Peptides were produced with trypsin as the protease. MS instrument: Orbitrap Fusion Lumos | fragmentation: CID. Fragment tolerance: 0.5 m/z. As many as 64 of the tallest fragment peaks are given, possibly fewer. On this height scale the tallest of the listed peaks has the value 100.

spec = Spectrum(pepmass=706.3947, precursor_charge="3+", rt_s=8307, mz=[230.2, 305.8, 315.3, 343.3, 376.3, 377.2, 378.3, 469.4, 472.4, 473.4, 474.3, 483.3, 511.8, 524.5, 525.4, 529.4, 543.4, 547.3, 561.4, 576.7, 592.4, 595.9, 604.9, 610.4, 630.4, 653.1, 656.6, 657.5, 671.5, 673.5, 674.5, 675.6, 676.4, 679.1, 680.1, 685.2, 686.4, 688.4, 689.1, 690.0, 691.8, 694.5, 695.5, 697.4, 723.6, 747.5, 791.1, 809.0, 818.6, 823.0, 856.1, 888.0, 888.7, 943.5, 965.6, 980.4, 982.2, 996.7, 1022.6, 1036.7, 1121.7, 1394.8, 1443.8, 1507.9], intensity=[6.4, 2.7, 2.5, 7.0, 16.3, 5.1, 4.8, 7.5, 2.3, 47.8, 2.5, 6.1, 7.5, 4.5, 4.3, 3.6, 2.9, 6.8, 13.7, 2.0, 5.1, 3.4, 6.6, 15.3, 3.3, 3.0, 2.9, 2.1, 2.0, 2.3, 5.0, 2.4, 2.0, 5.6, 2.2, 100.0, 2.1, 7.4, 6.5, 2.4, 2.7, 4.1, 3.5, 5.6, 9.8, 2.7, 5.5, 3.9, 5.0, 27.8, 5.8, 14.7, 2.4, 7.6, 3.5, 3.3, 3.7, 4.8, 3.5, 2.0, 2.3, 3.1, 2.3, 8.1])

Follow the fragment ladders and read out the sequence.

The precursor at m/z 706.3947 with charge 3+ has a neutral mass of 2116.162 Da.

Start at 19.018 (water plus a proton) and follow the y series from the C-terminus:
y1 376.3: +357.3 = K(+229.16)
y2 473.4: +97.1 = P
y3 610.4: +137.0 = H
y4 723.6: +113.2 = L/I
y 996.7: +273.1 = possibly C(+57.02) + L/I, or S + W
Difference between MH+ and the last y ion: 1120.5 = a stretch of undetermined residues

The b series goes from the N-terminus, and its starting value is a proton (1.007):
b1 343.3: +342.3 = L/I with the terminal +229.16
b 747.5: +404.2 = a stretch of undetermined residues
b 818.6: +71.1 = A
b 965.6: +147.0 = a mass that would fit F, or M(+15.99)
b 1022.6: +57.0 = G
b 1121.7: +99.1 = V
b 1394.8: +273.1 = possibly C(+57.02) + L/I, or S + W
b 1507.9: +113.1 = L/I
Remainder from the last b ion to MH+ minus water: 591.3 = a stretch of undetermined residues

That gives [TMT6plex]-L<404.2>A<147.0>GV<273.1>LHPK[TMT6plex]; these steps do not settle the rest. Read L as L or I.

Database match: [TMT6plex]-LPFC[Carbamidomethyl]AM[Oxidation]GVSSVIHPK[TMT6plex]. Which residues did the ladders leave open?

404.2 Da is PFC[Carbamidomethyl], whose residues add up to 404.152.
147.0 Da is M[Oxidation], whose residues add up to 147.035.
273.1 Da is SSV, whose residues add up to 273.132.
Total: 2116.158 Da calculated, 2116.162 Da from the precursor.

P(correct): 0.99
Ion assignments: 305.8 = y3++ | 315.3 = a1+ | 343.3 = b1+ | 376.3 = y1+ | 377.2 = y1+ iso1 | 473.4 = y2+ | 474.3 = y2+ iso1 | 511.8 = b7++ | 561.4 = b8++ | 595.9 = b9-H2O++ | 604.9 = b9++ | 610.4 = y3+ | 723.6 = y4+ | 747.5 = b4+ | 818.6 = b5+ | 823.0 = b13++ | 888.0 = y14++ | 965.6 = b6+ | 996.7 = y7+ | 1022.6 = b7+ | 1121.7 = b8+ | 1394.8 = b11+ | 1507.9 = b12+